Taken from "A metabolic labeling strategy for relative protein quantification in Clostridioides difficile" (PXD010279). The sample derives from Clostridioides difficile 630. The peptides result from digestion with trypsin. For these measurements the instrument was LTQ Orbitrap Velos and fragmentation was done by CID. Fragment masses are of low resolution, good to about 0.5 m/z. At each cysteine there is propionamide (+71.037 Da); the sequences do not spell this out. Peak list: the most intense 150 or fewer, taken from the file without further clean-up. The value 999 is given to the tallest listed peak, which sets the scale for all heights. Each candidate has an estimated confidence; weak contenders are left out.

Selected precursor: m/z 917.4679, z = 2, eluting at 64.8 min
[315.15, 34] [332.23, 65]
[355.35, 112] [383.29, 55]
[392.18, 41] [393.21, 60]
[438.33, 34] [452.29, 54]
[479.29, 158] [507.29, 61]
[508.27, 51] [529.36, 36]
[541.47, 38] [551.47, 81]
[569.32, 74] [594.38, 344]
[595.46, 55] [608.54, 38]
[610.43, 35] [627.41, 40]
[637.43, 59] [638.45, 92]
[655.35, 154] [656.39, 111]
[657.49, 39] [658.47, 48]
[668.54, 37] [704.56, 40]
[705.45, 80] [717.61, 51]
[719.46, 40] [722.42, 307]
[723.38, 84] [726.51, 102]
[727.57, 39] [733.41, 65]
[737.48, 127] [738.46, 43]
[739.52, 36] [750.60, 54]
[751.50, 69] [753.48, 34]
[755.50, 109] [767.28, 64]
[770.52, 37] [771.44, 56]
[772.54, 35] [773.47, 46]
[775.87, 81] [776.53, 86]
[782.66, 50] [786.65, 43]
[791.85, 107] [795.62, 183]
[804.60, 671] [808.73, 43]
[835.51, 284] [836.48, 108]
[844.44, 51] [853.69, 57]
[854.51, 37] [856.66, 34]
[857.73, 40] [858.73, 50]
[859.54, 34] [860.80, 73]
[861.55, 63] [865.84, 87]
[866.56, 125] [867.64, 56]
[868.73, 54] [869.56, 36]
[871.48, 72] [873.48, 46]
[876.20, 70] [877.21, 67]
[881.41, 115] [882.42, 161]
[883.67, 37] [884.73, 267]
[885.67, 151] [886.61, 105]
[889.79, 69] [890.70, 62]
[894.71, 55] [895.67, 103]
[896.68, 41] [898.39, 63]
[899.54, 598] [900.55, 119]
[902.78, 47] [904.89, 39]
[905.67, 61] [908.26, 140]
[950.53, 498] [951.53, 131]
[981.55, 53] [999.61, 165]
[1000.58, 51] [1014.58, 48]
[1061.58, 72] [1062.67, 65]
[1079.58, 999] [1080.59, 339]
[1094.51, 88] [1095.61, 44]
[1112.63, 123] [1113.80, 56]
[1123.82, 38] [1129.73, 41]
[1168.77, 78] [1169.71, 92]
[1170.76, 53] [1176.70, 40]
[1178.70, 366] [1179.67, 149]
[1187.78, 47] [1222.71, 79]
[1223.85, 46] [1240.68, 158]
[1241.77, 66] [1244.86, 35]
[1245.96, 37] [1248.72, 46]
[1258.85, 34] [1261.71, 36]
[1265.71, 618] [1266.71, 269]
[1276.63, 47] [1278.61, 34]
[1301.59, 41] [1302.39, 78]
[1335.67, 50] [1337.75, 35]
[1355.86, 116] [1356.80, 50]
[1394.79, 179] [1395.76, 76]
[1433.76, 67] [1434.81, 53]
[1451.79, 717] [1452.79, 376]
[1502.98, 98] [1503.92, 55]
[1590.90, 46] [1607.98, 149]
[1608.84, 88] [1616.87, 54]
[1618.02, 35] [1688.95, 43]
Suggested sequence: LIGVGESVEDLQDFNAK - 99%
PTMs: none | Molecular formula: C80H128N20O29 | Theoretical neutral mass: 1832.9156 Da | Intensity explained: 61% | Cleavages seen: 14 of 16 | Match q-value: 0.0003 | Protein match: Signal recognition particle receptor FtsY (ftsY, Q18BB1) | Protein positions: 401-417 | Species: Clostridioides difficile
Peak assignments:
m/z 332.23: y3+
m/z 355.35: a4+
m/z 383.29: b4+
m/z 479.29: y4+
m/z 541.47: a6+
m/z 551.47: b6-H2O+
m/z 594.38: y5+
m/z 595.46: y5+ 13C
m/z 638.45: b7-H2O+
m/z 705.45: y6-NH3+
m/z 722.42: y6+
m/z 723.38: y6+ 13C
m/z 726.51: y13++
m/z 737.48: b8-H2O+
m/z 738.46: b8-H2O+ 13C
m/z 755.50: b8+
m/z 775.87: y14++
m/z 795.62: y15-H2O++
m/z 804.60: y15++
m/z 835.51: y7+
m/z 836.48: y7+ 13C
m/z 866.56: b9-H2O+
m/z 867.64: b9-H2O+ 13C
m/z 950.53: y8+
m/z 951.53: y8+ 13C
m/z 981.55: b10-H2O+
m/z 999.61: b10+
m/z 1000.58: b10+ 13C
m/z 1061.58: y9-H2O+
m/z 1079.58: y9+
m/z 1080.59: y9+ 13C
m/z 1112.63: b11+
m/z 1113.80: b11+ 13C
m/z 1178.70: y10+
m/z 1179.67: y10+ 13C
m/z 1222.71: b12-H2O+
m/z 1223.85: b12-H2O+ 13C
m/z 1240.68: b12+
m/z 1241.77: b12+ 13C
m/z 1248.72: y11-NH3+
m/z 1265.71: y11+
m/z 1266.71: y11+ 13C
m/z 1337.75: b13-H2O+
m/z 1355.86: b13+
m/z 1356.80: b13+ 13C
m/z 1394.79: y12+
m/z 1395.76: y12+ 13C
m/z 1433.76: y13-H2O+
m/z 1451.79: y13+
m/z 1452.79: y13+ 13C
m/z 1502.98: b14+
m/z 1503.92: b14+ 13C
m/z 1607.98: y15+
m/z 1608.84: y15+ 13C
m/z 1616.87: b15+
m/z 1618.02: b15+ 13C